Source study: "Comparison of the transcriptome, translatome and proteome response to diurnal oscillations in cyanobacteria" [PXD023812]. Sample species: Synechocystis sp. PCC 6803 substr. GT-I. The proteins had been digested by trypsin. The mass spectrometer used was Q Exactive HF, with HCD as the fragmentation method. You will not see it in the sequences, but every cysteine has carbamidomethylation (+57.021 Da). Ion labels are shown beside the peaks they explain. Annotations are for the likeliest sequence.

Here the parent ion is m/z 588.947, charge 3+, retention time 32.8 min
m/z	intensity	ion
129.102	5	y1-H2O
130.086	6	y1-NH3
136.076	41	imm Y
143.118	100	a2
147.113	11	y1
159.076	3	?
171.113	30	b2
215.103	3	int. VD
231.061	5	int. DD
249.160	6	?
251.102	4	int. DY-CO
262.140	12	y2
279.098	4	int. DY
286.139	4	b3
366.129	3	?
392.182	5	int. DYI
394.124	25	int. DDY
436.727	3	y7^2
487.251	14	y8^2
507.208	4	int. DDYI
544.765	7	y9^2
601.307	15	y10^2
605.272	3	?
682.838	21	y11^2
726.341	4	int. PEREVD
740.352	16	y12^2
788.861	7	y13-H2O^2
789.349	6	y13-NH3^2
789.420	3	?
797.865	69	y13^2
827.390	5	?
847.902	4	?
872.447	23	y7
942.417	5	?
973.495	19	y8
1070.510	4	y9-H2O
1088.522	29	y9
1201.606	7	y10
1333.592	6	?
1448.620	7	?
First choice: AVDDYIDTPEREVDK
Match confidence: confident
Elemental formula: C75H117N19O30
Matched intensity: 92%
From protein: Elongation factor Tu (tuf, P74227)
Protein positions: 195-209
Neutral mass: 1763.819 Da
Residues whose order the peaks leave open: A1-V2, P9-V13